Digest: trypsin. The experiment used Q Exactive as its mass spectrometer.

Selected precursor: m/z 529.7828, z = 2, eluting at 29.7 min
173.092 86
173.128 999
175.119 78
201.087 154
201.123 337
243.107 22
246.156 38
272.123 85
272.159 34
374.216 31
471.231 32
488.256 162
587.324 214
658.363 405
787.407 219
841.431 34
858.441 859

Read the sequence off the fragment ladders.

The precursor m/z of 529.7828 at charge 2+ translates to a neutral mass of 1057.551 Da.

y series from the C-terminal end, starting value H2O + H+ (19.018):
y1 175.119: +156.101 = R
y2 246.156: +71.037 = A
y3 374.216: +128.060 = Q
y4 488.256: +114.040 = N
y5 587.324: +99.068 = V
y6 658.363: +71.039 = A
y7 787.407: +129.044 = E
y8 858.441: +71.034 = A
Mass difference, last y ion to MH+: 200.12 = possibly L/I + S, or T + V

b-ion series, N-terminus onward, starting at 1.007 (a proton):
b2 201.123: +200.116 = possibly L/I + S, or T + V
b3 272.159: +71.036 = A

Sequence with mass gaps: <gap 200.116>AEAVNQAR.

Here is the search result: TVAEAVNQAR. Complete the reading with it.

200.116 Da is TV, whose residues add up to 200.116.
Peptide mass: 1057.552 Da (calculated).

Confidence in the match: confident, 99%
Identified fragments: 175.119 (y1); 246.156 (y2); 374.216 (y3); 488.256 (y4); 587.324 (y5); 658.363 (y6); 787.407 (y7); 858.441 (y8); 201.123 (b2); 272.159 (b3); 471.231 (y4-NH3); 173.128 (a2); 173.092 (internal AE-CO); 201.087 (internal AE); 243.107 (internal NQ); 272.123 (internal AEA)